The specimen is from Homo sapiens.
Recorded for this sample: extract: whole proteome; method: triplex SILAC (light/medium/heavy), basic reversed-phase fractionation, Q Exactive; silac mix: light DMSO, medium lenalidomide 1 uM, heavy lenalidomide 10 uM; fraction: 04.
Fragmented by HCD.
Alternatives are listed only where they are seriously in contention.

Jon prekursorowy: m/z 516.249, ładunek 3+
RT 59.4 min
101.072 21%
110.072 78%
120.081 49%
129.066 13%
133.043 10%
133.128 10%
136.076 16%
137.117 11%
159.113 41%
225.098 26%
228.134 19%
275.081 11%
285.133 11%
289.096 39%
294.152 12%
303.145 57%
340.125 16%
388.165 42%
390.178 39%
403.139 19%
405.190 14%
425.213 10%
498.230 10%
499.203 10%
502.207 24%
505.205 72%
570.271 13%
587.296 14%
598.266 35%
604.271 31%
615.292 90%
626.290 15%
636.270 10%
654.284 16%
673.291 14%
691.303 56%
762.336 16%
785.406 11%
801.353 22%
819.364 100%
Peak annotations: y2 +HF 303.15 | y3 +S 390.18 | y4 +D 505.21 | y5 +V 604.27 | y6 +S 691.30 | y7 +A 762.34 | y8 +G 819.36 | b2 +LN 228.13 | b3 +C[Carbamidomethyl] 388.17 | b5 +QV 615.29 | y2-H2O 285.13 | y6-H2O 673.29 | y8-H2O 801.35 | b5-NH3 598.27 | a5 587.30 | internal-GA 129.07 | internal-SH 225.10 | internal-NC[Carbamidomethyl] 275.08 | internal-C[Carbamidomethyl]Q 289.10 | internal-DSH 340.13 | internal-NC[Carbamidomethyl]Q 403.14 | internal-NC[Carbamidomethyl]QV 502.21 | Imm-Q 101.07 | Imm-H 110.07 | Imm-F 120.08 | Imm-C(cam) 133.04
Proposed sequence: LNC[Carbamidomethyl]QVIGASVDSHF 99%
Elemental formula: C66H103N19O22S; Monoisotopic mass: 1545.7246 Da; Explained intensity: 82%; Species: Homo sapiens; Precursor neutral mass: 1545.725 Da; Order not fixed by the main ion series: L1-N2, Q4-V5, H13-F14